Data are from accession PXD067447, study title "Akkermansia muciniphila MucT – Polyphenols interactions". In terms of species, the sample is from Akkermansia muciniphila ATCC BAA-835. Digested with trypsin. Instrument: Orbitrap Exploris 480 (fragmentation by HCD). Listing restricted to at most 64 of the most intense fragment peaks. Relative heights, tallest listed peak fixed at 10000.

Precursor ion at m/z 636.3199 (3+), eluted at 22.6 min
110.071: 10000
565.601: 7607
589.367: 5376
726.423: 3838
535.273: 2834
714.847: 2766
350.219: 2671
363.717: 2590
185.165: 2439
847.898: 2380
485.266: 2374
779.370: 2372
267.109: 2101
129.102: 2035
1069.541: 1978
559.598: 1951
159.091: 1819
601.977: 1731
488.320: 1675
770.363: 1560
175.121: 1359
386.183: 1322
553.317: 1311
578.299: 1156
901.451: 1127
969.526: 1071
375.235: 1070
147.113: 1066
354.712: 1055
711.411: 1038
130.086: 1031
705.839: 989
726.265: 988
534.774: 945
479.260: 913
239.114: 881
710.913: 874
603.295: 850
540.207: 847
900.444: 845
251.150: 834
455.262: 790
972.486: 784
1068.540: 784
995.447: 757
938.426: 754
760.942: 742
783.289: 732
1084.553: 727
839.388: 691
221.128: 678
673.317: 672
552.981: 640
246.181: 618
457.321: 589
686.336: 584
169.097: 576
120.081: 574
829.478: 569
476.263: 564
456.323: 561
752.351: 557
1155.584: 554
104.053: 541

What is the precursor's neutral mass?
1905.938 Da. Working: subtract the proton mass 1.00728 from the m/z, then multiply by 3.

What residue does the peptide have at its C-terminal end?
R (arginine).

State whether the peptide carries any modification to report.
No modification to report.

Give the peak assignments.
175.121 → y1 +R
375.235 → y3 +TV
488.320 → y4 +L
589.367 → y5 +T
726.423 → y6 +H
363.717 → y6 2+
969.526 → y8 +GW
485.266 → y8 2+
1084.553 → y9 +D
1155.584 → y10 +A
578.299 → y10 2+
686.336 → y12 2+ +TD
714.847 → y13 2+ +G
779.370 → y14 2+ +E
847.898 → y15 2+ +H
565.601 → y15 3+
603.295 → y16 3+ +I
350.219 → b3 +VIH
479.260 → b4 +E
752.351 → b7 +GTD
938.426 → b9 +AD
995.447 → b10 +G
354.712 → y6-H2O 2+
476.263 → y8-H2O 2+
705.839 → y13-H2O 2+
770.363 → y14-H2O 2+
839.388 → y15-NH3 2+
185.165 → a2
239.114 → int(HT)
251.150 → int(IH)
267.109 → int(HE)
110.071 → immonium H
159.091 → immonium W

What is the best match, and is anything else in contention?
VIHEGTDADGWHTLTVR (0.99)